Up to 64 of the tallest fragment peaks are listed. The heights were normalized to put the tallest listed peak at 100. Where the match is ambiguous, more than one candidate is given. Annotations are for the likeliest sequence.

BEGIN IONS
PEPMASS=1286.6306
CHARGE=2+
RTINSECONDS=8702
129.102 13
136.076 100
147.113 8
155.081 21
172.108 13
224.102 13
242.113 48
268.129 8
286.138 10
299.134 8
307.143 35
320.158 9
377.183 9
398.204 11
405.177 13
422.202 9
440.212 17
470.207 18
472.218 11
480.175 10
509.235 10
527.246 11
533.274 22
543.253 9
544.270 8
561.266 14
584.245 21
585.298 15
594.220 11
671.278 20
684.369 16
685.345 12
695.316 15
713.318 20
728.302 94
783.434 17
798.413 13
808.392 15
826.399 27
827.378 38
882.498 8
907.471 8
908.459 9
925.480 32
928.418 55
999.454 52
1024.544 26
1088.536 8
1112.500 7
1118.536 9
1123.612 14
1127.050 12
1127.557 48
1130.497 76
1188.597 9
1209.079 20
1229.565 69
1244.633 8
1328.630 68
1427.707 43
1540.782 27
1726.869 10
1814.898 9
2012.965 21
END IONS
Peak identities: y1 +K at 147.113, y2 +C(cam) at 307.143, y3 +Y at 470.207, y4 +N at 584.245, y5 +S at 671.278, y6 +G at 728.302, y7 +V at 827.378, y8 +T at 928.418, y9 +A at 999.454, y10 +M at 1130.497, y11 +V at 1229.565, y12 +V at 1328.630, y13 +V at 1427.707, y14 +L at 1540.782, y15 +W at 1726.869, y21++ at 1127.050, b3 +GVY at 320.158, b6 +PGS at 561.266, b12 at 1244.633, y21-NH3++ at 1118.536, b6-H2O at 543.253, b11-H2O at 1127.557, a2 at 129.102, a6 at 533.274, internal-PG at 155.081, internal-PGS-H2O at 224.102, internal-PGS at 242.113, internal-SPT-H2O at 268.129, internal-SPT at 286.138, internal-YPGS at 405.177, internal-PGSPT at 440.212, internal-PTSW at 472.218, internal-PGSPTS at 527.246, internal-PTSWL at 585.298, internal-PTSWLV at 684.369, immonium Y at 136.076
Best match: GVYPGSPTSWLVVVMATVGSNYC(cam)K - 0.99
PTMs: carbamidomethylation on C23 | Formula: C116H178N28O34S2 | Monoisotopic mass: 2571.2502 Da | Precursor mass error: -1.4 ppm | Cleavages seen: 17 of 23 | From protein: Carnitine O-palmitoyltransferase 1, muscle isoform (Cpt1b, Q924X2) | Position in protein: 53-76 | Species: Mus musculus | Neutral mass: 2571.247 Da | Stretches of unproven order: G1-Y3, P4-S6, P7-S9

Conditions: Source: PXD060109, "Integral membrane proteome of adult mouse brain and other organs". The sample derives from Mus musculus. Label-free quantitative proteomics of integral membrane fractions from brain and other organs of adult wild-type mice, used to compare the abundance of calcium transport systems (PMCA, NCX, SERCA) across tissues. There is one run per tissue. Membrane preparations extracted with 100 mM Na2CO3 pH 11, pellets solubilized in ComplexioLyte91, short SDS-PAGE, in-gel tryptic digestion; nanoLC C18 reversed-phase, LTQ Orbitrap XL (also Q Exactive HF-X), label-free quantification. Recorded for this sample: genotype: wild type; material: heart; extract: integral membrane fraction (carbonate-extracted); time: adult. Enzyme: trypsin.